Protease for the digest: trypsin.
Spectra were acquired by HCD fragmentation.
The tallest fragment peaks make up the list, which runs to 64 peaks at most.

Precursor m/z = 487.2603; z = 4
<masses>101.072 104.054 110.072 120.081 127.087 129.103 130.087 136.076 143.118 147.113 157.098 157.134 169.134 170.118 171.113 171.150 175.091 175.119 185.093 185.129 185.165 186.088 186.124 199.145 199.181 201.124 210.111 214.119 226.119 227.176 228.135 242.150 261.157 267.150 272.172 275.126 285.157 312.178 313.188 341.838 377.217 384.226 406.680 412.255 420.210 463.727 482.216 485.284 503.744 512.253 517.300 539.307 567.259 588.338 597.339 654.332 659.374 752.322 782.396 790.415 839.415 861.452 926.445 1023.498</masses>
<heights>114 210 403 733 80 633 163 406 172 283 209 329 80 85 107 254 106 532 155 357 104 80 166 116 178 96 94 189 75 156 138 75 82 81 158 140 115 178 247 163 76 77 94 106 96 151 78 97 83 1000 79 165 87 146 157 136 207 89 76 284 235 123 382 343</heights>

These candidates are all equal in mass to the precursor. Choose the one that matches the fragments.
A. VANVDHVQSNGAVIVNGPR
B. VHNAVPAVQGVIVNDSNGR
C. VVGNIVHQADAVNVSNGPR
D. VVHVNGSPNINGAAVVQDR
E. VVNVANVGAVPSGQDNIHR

E
Counting the matched b and y ions gives 5 for A, 1 for B, 3 for C, 3 for D and 16 for E.

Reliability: confident
Assignments: 175.12 (y1) | 312.18 (y2) | 539.31 (y4) | 654.33 (y5) | 782.40 (y6) | 839.42 (y7) | 420.21 (y7^2+) | 926.45 (y8) | 463.73 (y8^2+) | 1023.50 (y9) | 512.25 (y9^2+) | 341.84 (y9^3+) | 199.15 (b2) | 313.19 (b3) | 412.26 (b4) | 597.34 (b6) | 503.74 (y9-NH3^2+) | 171.15 (a2) | 228.14 (int. VGA) | 285.16 (int. NVA) | 384.23 (int. VNVA) | 101.07 (immonium Q) | 110.07 (immonium H)
Looks chimeric with: LAMAALQEK (2+, m/z 487.77): 147.11 (y1) | 185.13 (b2) | 517.30 (y4) | 588.34 (y5) | 659.37 (y6) | 790.42 (y7) | 861.45 (y8)